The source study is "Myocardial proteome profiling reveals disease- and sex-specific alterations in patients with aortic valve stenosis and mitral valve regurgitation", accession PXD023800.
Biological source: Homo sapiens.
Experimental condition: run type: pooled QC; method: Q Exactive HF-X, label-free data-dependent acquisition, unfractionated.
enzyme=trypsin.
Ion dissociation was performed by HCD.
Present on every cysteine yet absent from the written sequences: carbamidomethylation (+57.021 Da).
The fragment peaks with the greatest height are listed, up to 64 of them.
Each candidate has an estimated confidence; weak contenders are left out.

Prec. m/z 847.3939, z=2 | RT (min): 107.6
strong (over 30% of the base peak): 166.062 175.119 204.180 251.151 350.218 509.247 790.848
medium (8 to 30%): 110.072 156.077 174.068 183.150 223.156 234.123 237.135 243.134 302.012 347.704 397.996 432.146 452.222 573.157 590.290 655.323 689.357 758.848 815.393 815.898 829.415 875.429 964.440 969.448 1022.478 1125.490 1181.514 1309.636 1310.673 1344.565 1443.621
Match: IHVYGYSMAYGPAQH
How sure: near certain
Alternative assignments: nothing close
PTMs: none | Formula: C78H108N20O21S | Error: +0.8 ppm | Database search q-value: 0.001 | Species: Homo sapiens | Precursor neutral mass: 1692.773 Da | Residues the ladder does not order: G5-A9, P12-Q14
Ion assignments: immonium H (110.072), y1 (156.077), a2 (223.156), internal HV (237.135), b2 (251.151), b3 (350.218), y4 (452.222), y5 (509.247), y14(2+) (790.848), b9 (1022.478), y11 (1181.514), y12 (1344.565), y13 (1443.621)